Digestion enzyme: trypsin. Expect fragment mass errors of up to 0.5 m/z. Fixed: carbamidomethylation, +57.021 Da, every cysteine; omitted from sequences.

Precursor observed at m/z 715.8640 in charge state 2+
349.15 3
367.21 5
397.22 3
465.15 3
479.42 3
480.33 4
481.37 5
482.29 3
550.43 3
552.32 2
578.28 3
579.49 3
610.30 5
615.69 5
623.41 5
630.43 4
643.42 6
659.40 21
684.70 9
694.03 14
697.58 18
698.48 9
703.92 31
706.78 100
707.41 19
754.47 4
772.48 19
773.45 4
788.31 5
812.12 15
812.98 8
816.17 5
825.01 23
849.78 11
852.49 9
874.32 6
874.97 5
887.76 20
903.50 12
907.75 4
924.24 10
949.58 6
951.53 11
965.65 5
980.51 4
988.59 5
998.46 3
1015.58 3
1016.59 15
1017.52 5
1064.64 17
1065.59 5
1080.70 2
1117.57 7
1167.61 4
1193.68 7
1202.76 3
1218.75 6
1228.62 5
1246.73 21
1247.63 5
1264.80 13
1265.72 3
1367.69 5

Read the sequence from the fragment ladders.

Precursor m/z = 715.8640, charge = 2+, neutral mass = 1429.713 Da.

y ladder from the C-terminus, baseline water + proton = 19.018:
y? 659.40: +640.38 = residues left unassigned
y? 951.53: +292.13 = perhaps E + Y (order unknown)
y? 1064.64: +113.11 = L/I
y? 1193.68: +129.04 = E
y? 1264.80: +71.12 = A
From the last y ion to the whole peptide (MH+): 165.92 = residues left unassigned

Reading the b ions from the N-terminus, with a proton (1.007) as the start:
b? 367.21: +366.20 = residues left unassigned
b? 480.33: +113.12 = L/I
b? 643.42: +163.09 = Y
b? 772.48: +129.06 = E
b? 903.50: +131.02 = M
b? 1016.59: +113.09 = L/I
b? 1117.57: +100.98 = T
b? 1246.73: +129.16 = E
Last b -> MH+ - H2O (whole peptide): 165.98 = residues left unassigned

Together the steps give [gap 165.92]AELYEMLTE[gap 165.98], with each open stretch written as its mass. Each L may be isoleucine.

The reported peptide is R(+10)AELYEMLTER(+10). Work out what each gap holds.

- R(+10): calculated 166.109, observed 165.92
- R(+10): calculated 166.109, observed 165.98
Whole peptide: calculated 1429.714 Da, measured 1429.713.

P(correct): 0.99
Peak assignments: y5 (659.40), y7 (951.53), y8 (1064.64), y9 (1193.68), y10 (1264.80), b3 (367.21), b4 (480.33), b5 (643.42), b6 (772.48), b7 (903.50), b8 (1016.59), b9 (1117.57), b10 (1246.73), y3-H2O (397.22), b6-H2O (754.47), b10-H2O (1228.62), a8 (988.59), parent-H2O^2+ (706.78), b6 isotope (773.45), b8 isotope (1017.52), y8 isotope (1065.59), y10 isotope (1265.72)